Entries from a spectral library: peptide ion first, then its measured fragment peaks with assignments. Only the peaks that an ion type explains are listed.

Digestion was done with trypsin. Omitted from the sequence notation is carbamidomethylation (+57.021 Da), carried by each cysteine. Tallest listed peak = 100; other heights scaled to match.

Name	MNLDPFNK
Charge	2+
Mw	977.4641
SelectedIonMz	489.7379
ProductMz | RelativeIntensity | assignment
505.275 | 100 | y4
847.433 | 62 | y7
733.386 | 59 | y6
620.303 | 38 | y5
246.091 | 27 | b2
261.157 | 24 | y2
474.198 | 22 | b4
359.174 | 18 | b3
104.052 | 13 | immonium M
457.183 | 12 | b4-NH3
360.156 | 8 | internal-DPF
481.235 | 7 | p-NH3 2+
408.230 | 7 | y3
129.105 | 6 | y1-H2O
229.059 | 4 | b2-NH3
147.115 | 3 | y1
830.385 | 3 | y7-NH3
621.298 | 1 | y5 isotope
END
Confidence: firm, 99%

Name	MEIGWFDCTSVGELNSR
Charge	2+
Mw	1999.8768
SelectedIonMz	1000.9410
ProductMz | RelativeIntensity | assignment
1384.607 | 100 | y12
1237.541 | 68 | y11
675.343 | 56 | y6
1122.531 | 30 | y10
261.095 | 28 | b2
962.493 | 26 | y9
489.279 | 25 | y4
861.440 | 18 | y8
431.193 | 16 | b4
589.276 | 14 | a5
617.277 | 14 | b5
774.408 | 13 | y7
764.368 | 12 | b6
870.888 | 10 | y15 2+
374.174 | 9 | b3
376.186 | 9 | y3
1570.720 | 9 | y13
619.292 | 9 | y11 2+
1367.583 | 8 | y12-NH3
262.156 | 8 | y2
1571.698 | 7 | y13 isotope
757.370 | 6 | y7-NH3
233.099 | 6 | a2
1209.483 | 6 | b10-H2O
1219.555 | 5 | y11-H2O
1326.565 | 5 | b11
END
Confidence: firm, 99%

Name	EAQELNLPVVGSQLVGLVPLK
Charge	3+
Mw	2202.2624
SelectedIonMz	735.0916
ProductMz | RelativeIntensity | assignment
357.251 | 100 | y3
798.397 | 60 | b7
725.496 | 58 | y7
626.420 | 55 | y6
1110.678 | 41 | y11
456.315 | 30 | y4
781.374 | 28 | b7-NH3
780.397 | 25 | b7-H2O
838.569 | 25 | y8
1209.745 | 22 | y12
1093.608 | 21 | b10
685.308 | 21 | b6
553.263 | 19 | b5-H2O
994.505 | 18 | b9
458.189 | 16 | b4
571.272 | 16 | b5
329.143 | 16 | b3
440.172 | 16 | b4-H2O
667.310 | 12 | b6-H2O
1053.682 | 12 | y10
311.138 | 12 | b3-H2O
270.183 | 10 | internal-LVG
1405.863 | 10 | y14
147.118 | 10 | y1
260.196 | 9 | y2
966.619 | 8 | y9
547.320 | 8 | y11-NH3 2+
1092.680 | 8 | y11-H2O
1076.524 | 6 | b10-NH3
1150.578 | 6 | b11
1237.627 | 6 | b12
1365.654 | 5 | b13
949.607 | 4 | y9-NH3
END
Confidence: firm, 99%

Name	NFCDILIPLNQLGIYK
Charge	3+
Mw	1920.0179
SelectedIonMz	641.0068
ProductMz | RelativeIntensity | assignment
1045.606 | 100 | y9
523.315 | 34 | y9 2+
835.455 | 22 | y7
622.263 | 17 | a5
650.254 | 16 | b5
948.523 | 15 | y8
763.348 | 11 | b6
537.173 | 11 | b4
859.407 | 10 | b7-NH3
276.063 | 7 | internal-CD
389.144 | 7 | internal-CDI
422.142 | 7 | b3
234.122 | 7 | a2
342.204 | 7 | internal-DIL
1028.561 | 5 | y9-NH3
310.175 | 5 | y2
413.217 | 5 | internal-NQLG
721.427 | 5 | y6
1158.693 | 5 | y10
129.102 | 5 | y1-H2O
1594.879 | 3 | b14-NH3
END
Confidence: good, 90%

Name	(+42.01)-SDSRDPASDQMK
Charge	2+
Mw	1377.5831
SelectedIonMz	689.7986
ProductMz | RelativeIntensity | assignment
567.766 | 100 | y10 2+
973.380 | 93 | b9
603.226 | 59 | b5
1101.456 | 51 | b10
388.202 | 50 | y3-H2O
771.320 | 45 | b7
1232.500 | 42 | b11
680.778 | 34 | p-H2O 2+
776.368 | 34 | y7
858.367 | 33 | b8
342.132 | 25 | b6-NH3 2+
147.116 | 25 | y1
278.158 | 25 | y2
389.191 | 25 | y3-NH3
130.087 | 25 | y1-NH3
891.402 | 25 | y8
129.106 | 17 | y1-H2O
359.173 | 17 | internal-DSR
406.213 | 17 | y3
488.206 | 17 | b4
743.334 | 17 | a7
1204.503 | 17 | a11
END
Confidence: firm, 99%